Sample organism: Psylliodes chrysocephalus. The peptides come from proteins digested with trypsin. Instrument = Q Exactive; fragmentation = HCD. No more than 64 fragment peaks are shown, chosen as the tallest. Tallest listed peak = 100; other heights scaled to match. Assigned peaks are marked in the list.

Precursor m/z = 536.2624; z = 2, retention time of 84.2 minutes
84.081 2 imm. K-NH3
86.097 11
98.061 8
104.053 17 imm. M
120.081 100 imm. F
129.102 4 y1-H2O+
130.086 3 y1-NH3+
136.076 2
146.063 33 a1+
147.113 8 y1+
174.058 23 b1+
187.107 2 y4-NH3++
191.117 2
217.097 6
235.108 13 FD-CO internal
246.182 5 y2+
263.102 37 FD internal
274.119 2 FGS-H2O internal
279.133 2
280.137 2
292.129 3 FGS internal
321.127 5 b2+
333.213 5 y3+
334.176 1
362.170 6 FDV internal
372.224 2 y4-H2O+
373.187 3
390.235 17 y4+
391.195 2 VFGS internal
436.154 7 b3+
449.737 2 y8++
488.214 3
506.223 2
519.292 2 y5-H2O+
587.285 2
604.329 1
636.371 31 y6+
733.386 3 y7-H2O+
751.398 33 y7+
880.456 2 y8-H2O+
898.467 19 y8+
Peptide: (+42.01)-MFDVFGSVK 0.99
Molecular formula: C50H74N10O14S
Calculated monoisotopic mass: 1070.5107 Da
Mass error: -0.4 ppm
Bonds covered: 7 of 8
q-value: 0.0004
Source protein: Innexin (PSYICH_LOCUS11364, A0A9P0CX72)
Protein positions: 1-9
Observed mass: 1070.510 Da
Order not shown by the fragments: V4-F5